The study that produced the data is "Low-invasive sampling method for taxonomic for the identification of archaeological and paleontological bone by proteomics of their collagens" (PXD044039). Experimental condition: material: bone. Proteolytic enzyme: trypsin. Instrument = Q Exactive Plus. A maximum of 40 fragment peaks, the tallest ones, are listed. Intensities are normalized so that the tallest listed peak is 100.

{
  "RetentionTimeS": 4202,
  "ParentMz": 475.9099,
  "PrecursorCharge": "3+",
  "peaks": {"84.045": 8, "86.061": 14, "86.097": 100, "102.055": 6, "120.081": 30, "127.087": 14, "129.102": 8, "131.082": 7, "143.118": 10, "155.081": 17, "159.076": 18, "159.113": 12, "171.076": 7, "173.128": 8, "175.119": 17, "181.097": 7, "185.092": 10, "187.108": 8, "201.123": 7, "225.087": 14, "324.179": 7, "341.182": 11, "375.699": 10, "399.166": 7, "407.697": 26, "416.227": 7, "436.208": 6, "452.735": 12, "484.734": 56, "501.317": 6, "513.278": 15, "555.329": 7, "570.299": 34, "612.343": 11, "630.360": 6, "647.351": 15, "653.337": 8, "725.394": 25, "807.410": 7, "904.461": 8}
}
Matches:
1) TGISVPGPM[+15.9949]GPSGPR [moderate]
2) TGISVPGP[+15.9949]MGPSGPR [very weak]
The site of the modification is ambiguous.
Explained peaks for the leading candidate: L/I immonium at 86.097, int. PG-CO at 127.087, a2 at 131.082, int. PG at 155.081, b2 at 159.076, int. SV-CO at 159.113, int. IS-CO at 173.128, y1 at 175.119, int. PS at 185.092, int. SV at 187.108, int. IS at 201.123, b4-H2O at 341.182, y8-CH4SO^2+ at 375.699, y8^2+ at 407.697, y4 at 416.227, y9^2+ at 436.208, y10-CH4SO^2+ at 452.735, y10^2+ at 484.734, y5 at 513.278, y6 at 570.299, y7-CH4SO at 653.337, y9-CH4SO at 807.410, y10-CH4SO at 904.461